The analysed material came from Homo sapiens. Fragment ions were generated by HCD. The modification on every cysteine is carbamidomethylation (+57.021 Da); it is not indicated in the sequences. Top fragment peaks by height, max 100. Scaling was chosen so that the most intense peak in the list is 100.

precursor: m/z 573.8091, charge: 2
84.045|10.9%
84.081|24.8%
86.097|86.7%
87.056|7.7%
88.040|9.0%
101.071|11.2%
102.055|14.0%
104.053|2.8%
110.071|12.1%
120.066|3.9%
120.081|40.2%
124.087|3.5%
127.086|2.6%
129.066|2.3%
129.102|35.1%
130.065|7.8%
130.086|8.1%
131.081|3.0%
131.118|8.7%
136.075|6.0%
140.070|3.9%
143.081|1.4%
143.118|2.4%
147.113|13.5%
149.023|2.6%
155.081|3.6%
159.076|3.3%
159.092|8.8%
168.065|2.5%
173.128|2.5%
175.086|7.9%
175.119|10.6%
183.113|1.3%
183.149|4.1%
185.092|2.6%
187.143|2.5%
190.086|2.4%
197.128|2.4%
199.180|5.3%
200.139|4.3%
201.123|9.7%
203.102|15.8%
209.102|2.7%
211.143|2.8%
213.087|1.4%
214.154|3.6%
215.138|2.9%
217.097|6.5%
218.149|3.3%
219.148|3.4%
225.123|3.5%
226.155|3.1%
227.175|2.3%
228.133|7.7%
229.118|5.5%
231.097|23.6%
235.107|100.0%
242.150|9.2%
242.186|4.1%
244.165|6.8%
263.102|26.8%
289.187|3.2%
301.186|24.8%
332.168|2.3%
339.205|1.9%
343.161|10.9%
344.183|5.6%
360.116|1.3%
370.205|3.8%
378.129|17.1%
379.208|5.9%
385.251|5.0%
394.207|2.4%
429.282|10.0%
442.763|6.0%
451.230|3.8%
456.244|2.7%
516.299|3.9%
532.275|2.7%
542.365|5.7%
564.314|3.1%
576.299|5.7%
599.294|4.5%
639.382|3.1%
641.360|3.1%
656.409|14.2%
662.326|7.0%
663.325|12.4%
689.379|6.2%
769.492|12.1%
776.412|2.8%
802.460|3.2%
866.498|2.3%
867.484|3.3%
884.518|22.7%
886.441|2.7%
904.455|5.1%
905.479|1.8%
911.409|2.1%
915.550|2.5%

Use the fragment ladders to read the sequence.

For precursor m/z 573.8091 and charge 2+: neutral mass 1145.604 Da.

y-ion ladder, read starting at the C-terminus, from H2O plus a proton (19.018):
y1 147.113: +128.095 = K
y2 244.165: +97.052 = P
y3 301.186: +57.021 = G
y4 429.282: +128.096 = K
y5 542.365: +113.083 = L/I
y6 656.409: +114.044 = N
y7 769.492: +113.083 = L/I
y8 884.518: +115.026 = D
From the end of the y ladder to the whole peptide (MH+): 262.09 = a gap that could be D + F, or M + M

b ladder from the N-terminus, baseline proton = 1.007:
b2 263.102: +262.095 = a gap that could be D + F, or M + M
b3 378.129: +115.027 = D

Combined: {262.095}DLNLKGPK. These steps give only the mass of each gap. Each L may be isoleucine.

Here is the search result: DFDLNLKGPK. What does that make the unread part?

The gap of 262.095 is DF, calculated 262.095.
Whole peptide: calculated 1145.608 Da, measured 1145.604.

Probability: 99%
What each peak is: 84.08: K-NH3 immonium, 86.10: L/I immonium, 87.06: N immonium, 88.04: a_1, 120.08: F immonium, 127.09: internal GP-CO, 129.10: y_1-H2O, 130.09: y_1-NH3, 147.11: y_1, 155.08: internal GP, 200.14: internal LN-CO, 201.12: internal DL-CO, 226.16: y_2-H2O, 228.13: internal LN, 229.12: internal DL, 235.11: a_2, 242.19: internal LK, 244.17: y_2, 263.10: b_2, 301.19: y_3, 343.16: internal DLN, 360.12: b_3-H2O, 378.13: b_3, 385.25: y_7(2+), 429.28: y_4, 442.76: y_8(2+), 456.24: internal DLNL, 516.30: y_9(2+), 542.37: y_5, 639.38: y_6-NH3, 656.41: y_6, 769.49: y_7, 867.48: y_8-NH3, 884.52: y_8